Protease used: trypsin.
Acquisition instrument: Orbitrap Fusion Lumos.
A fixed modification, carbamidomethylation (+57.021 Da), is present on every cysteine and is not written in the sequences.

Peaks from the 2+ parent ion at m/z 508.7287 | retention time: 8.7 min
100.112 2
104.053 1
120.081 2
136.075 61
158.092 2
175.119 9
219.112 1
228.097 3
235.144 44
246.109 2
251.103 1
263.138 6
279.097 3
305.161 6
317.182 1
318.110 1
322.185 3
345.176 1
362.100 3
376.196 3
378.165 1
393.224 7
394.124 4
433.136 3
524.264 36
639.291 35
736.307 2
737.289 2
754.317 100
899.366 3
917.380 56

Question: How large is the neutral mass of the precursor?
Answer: 1015.443 Da, i.e. (m/z − 1.00728) × 2.

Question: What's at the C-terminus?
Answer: R, arginine.

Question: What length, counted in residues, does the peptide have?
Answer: Residue count: 8.

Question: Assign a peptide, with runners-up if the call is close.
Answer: VYDDMAFR, secure

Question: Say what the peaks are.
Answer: 175.119 [y1 +R] | 322.185 [y2 +F] | 393.224 [y3 +A] | 524.264 [y4 +M] | 639.291 [y5 +D] | 754.317 [y6 +D] | 917.380 [y7 +Y] | 263.138 [b2 +VY] | 378.165 [b3 +D] | 158.092 [y1-NH3] | 305.161 [y2-NH3] | 376.196 [y3-NH3] | 736.307 [y6-H2O] | 737.289 [y6-NH3] | 899.366 [y7-H2O] | 235.144 [a2] | 219.112 [int(AF)] | 251.103 [int(YD-CO)] | 279.097 [int(YD)] | 318.110 [int(DMA)] | 362.100 [int(DDM)] | 394.124 [int(YDD)] | 433.136 [int(DDMA)] | 104.053 [imm M] | 120.081 [imm F] | 136.075 [imm Y]

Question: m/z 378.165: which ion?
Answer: At m/z 378.165 the ion is b3, which denotes the first 3 residues (VYD), charge 1+.